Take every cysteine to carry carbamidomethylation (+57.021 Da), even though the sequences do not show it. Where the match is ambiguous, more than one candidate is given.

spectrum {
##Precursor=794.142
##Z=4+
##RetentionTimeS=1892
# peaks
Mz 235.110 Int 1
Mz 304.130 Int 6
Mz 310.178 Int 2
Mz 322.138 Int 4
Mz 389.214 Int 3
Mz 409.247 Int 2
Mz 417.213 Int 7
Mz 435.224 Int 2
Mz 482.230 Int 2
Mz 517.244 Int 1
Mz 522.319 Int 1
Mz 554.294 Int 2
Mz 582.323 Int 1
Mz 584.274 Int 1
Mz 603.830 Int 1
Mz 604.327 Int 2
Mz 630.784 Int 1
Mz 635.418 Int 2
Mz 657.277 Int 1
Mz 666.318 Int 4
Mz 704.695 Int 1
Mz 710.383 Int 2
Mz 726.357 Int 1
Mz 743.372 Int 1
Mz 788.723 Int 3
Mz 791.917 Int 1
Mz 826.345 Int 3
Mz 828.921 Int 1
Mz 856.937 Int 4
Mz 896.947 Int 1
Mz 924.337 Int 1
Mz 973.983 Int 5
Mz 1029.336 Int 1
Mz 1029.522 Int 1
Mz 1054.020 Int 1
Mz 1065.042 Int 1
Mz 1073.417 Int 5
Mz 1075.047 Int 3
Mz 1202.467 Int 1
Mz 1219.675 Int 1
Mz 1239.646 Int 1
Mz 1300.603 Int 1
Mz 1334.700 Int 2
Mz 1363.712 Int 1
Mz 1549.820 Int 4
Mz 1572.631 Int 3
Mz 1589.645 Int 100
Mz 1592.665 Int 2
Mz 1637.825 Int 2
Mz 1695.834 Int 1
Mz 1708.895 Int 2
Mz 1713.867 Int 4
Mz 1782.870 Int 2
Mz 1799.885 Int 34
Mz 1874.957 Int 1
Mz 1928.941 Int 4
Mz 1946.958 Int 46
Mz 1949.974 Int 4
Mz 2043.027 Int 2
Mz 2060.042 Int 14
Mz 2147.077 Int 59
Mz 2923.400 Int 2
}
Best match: AYSDLSRAYSLFSYNTQGRDNELLVYK, 90%; alternatively AYSLDSRAYSLFSYNTQGRDNELLVYK, 10%
The peaks leave doubt about the order of one residue pair.
Formula: C142H213N37O46
Calculated mass: 3172.5465 Da
Cleavages seen: 14 of 26
From protein: Serum amyloid P-component (APCS, P02743)
Protein positions: 58-84
Order taken from the database: A1-Y2, D4-Y9, N15-T16, G18-E22, Y26-K27
Assigned peaks for the leading candidate: 310.178 y2, 409.247 y3, 522.319 y4, 635.418 y5, 603.830 y10^2, 1334.700 y11, 1549.820 y13, 856.937 y14^2, 1799.885 y15, 1946.958 y16, 973.983 y16^2, 2060.042 y17, 2147.077 y18, 235.110 b2, 322.138 b3, 1695.834 y14-NH3, 1782.870 y15-NH3, 1928.941 y16-H2O, 2043.027 y17-NH3, 1065.042 y18-H2O^2, 304.130 b3-H2O, 435.224 internal AYSL

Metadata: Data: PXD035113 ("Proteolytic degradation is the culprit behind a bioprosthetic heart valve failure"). Taxon: Homo sapiens. Proteins were digested with trypsin. Instrument used: maXis.